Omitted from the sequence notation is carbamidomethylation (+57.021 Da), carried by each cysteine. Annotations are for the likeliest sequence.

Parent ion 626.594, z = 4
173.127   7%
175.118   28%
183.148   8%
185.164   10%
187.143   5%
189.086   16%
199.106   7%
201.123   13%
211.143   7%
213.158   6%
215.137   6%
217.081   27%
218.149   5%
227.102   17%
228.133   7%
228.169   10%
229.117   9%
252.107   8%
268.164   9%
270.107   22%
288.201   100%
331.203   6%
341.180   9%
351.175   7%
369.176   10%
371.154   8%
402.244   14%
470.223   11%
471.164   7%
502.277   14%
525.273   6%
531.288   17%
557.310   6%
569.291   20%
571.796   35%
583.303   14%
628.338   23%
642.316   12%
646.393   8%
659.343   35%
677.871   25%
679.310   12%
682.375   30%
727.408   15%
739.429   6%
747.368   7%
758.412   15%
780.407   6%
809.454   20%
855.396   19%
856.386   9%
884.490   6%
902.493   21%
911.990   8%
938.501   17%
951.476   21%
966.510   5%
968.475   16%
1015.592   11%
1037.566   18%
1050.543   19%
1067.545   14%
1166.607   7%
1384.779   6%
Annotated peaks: 288.201 (y2); 571.796 (y11^2); 682.375 (b7); 175.118 (y1); 677.871 (y13^2); 628.338 (y12^2); 270.107 (internal-PGD); 951.476 (b10); 902.493 (y18-18^2); 569.291 (internal-PASDVV); 1050.543 (b11); 727.408 (y14^2); 583.303 (b6); 1067.545 (y10-18); 201.123 (internal-DI-28); 470.223 (internal-PASDV); 369.176 (internal-VPGD); 185.164 (internal-VL-28); 229.117 (internal-DI); 183.148 (a2); 371.154 (internal-PASD); 211.143 (b2); 213.158 (internal-VL); 966.510 (y9-18)
Peptide matches:
1. IPASDVVPGDVVVLGTGDRVPGDIR - 0.90
Modifications: none
Theoretical neutral mass: 2502.3442 Da
Source protein: Cation-transporting P-type ATPase N-terminal domain-containing protein (PHATRDRAFT_23629, B7GCD8)
Position in protein: 159-183
Measured neutral mass: 2502.347 Da
Residues whose order the peaks leave open: I1-P2, A3-V6, P8-D10, G15-D23
Probably co-isolated: SEVEYLAMLAK (2+, m/z 627.33): 217.081 (b2); 218.149 (y2); 646.393 (y6); 809.454 (y7); 938.501 (y8); 1037.566 (y9); 1166.607 (y10)

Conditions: Organism(s): Phaeodactylum tricornutum. Recorded for this sample: material: cells. The enzyme used for digestion was trypsin. Mass spectrometer: Q Exactive Plus.